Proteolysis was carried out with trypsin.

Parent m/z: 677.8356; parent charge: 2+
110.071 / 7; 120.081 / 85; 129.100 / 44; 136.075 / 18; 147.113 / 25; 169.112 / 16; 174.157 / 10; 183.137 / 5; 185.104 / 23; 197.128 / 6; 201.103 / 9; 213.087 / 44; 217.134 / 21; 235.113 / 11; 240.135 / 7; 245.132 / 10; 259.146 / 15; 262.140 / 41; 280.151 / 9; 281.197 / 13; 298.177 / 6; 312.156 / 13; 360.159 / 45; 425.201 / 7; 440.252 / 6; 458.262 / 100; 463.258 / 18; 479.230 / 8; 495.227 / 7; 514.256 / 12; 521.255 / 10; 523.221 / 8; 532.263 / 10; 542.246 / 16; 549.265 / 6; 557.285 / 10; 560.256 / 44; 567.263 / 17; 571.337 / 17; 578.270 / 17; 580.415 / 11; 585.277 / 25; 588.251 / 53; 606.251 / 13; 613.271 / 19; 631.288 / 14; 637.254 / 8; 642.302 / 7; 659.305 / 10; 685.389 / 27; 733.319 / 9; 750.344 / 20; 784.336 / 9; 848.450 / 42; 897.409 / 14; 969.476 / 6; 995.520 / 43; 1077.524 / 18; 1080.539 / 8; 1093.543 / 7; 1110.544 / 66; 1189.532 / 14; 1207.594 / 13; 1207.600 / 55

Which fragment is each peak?
y1 +K = 147.113; y2 +D = 262.140; y4 +PV = 458.262; y5 +L = 571.337; y6 +N = 685.389; y7 +Y = 848.450; y8 +F = 995.520; y9 +D = 1110.544; y10 +P = 1207.600; b2 +FP = 245.132; b3 +D = 360.159; b6 +FYN = 784.336; b7 +L = 897.409; b9 +PV = 1093.543; y4-H2O = 440.252; a2 = 217.134; int PV = 197.128; int PD = 213.087; int PVD = 312.156; int PDFY = 523.221; int PDFYNL = 750.344; immonium F = 120.081; immonium Y = 136.075

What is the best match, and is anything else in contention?
FPDFYNLPVDK
Reliability: almost certain

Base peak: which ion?
The ion y4 accounts for m/z 458.262: the last 4 residues (PVDK), charge 1+.